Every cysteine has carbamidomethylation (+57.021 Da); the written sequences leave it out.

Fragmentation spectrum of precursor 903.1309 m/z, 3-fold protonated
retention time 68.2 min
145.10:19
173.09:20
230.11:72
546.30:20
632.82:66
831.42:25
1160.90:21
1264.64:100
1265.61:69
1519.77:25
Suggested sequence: TAGASSSGSGALVAAGVVPIAHANDGGGSIR - 0.60; alternatively another sequence or form - 0.40
Measured neutral mass: 2706.371 Da
Peaks accounted for: 145.10 [a2], 173.09 [b2], 230.11 [b3], 546.30 [y6], 632.82 [y13++], 1264.64 [y13]

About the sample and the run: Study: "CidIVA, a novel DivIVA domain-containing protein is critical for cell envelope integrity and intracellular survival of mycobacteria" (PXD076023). Proteins were digested with trypsin. Fragment spectra were generated by HCD and measured on orbitrap.